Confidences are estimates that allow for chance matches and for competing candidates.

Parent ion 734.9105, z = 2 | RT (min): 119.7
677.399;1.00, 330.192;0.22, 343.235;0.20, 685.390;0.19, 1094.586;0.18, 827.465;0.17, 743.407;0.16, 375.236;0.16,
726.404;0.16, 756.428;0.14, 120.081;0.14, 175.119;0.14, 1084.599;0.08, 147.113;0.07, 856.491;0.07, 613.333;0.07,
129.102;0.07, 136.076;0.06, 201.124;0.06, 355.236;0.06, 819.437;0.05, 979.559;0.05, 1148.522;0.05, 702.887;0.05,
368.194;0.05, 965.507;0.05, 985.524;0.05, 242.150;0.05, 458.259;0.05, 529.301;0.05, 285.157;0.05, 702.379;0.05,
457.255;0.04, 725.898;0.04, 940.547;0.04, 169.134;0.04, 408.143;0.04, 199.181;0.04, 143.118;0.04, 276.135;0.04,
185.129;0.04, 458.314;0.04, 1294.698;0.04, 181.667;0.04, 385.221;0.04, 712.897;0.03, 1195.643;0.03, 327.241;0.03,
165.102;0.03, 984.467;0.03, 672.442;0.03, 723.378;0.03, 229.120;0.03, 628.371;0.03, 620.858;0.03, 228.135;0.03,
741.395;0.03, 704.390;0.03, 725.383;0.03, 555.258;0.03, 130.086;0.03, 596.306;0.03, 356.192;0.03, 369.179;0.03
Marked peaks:
175.119,y1
375.236,y3
743.407,y7
856.491,y8
985.524,y9
1084.599,y10
620.858,y11^2
677.399,y12^2
229.120,b2
385.221,b3
613.333,b5
979.559,b9
1094.586,b10
1195.643,b11
1294.698,b12
368.194,b3-NH3
596.306,b5-NH3
201.124,a2
725.898,precursor-H2O^2
369.179,internal-PGVD
Best candidate: DLRVEIPGVDTVR
Match confidence: secure
PTMs: none | Monoisotopic mass: 1467.8045 Da | Share of listed intensity explained: 46% | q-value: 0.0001 | Measured neutral mass: 1467.806 Da

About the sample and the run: The sample was sourced from Mycobacterium tuberculosis H37Rv. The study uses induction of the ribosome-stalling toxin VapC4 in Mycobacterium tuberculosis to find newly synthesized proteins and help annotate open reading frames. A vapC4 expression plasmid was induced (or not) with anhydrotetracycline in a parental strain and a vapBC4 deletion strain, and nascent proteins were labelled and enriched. The peptides come from proteins digested with trypsin. Instrument = Orbitrap Eclipse.